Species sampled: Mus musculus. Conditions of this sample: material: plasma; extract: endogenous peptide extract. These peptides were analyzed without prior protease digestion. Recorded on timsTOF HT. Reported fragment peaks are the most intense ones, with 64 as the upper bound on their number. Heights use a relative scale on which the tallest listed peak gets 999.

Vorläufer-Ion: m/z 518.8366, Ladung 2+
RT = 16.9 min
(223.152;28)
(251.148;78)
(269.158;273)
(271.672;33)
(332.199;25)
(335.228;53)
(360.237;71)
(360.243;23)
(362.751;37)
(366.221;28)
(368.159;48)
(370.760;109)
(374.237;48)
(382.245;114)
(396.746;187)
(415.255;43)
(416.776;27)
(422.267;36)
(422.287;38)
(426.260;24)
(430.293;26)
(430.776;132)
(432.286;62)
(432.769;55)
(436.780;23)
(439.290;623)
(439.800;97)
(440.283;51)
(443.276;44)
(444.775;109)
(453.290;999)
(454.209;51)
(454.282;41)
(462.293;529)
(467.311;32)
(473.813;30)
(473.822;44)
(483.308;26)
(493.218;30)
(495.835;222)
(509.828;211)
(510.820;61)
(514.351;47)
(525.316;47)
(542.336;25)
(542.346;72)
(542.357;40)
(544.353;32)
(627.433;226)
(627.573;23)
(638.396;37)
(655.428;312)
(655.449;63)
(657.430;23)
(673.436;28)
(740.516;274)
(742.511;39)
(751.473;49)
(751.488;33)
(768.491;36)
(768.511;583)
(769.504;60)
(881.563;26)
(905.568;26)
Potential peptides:
#1 RGTKVILHL (confidence 98%)
PTMs: none
Elemental formula: C47H85N15O11
Precursor error: +3.2 ppm
Bonds covered: 5 of 8
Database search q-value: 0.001
Assignments:
m/z 269.158: y2
m/z 271.672: b5++
m/z 382.245: y3
m/z 443.276: b4
m/z 444.775: b8-NH3++
m/z 453.290: b8++
m/z 509.828: precursor-H2O++
m/z 525.316: b5-NH3
m/z 542.336: b5
m/z 627.433: a6
m/z 638.396: b6-NH3
m/z 655.428: b6
m/z 740.516: a7
m/z 751.488: b7-NH3
m/z 768.511: b7
m/z 905.568: b8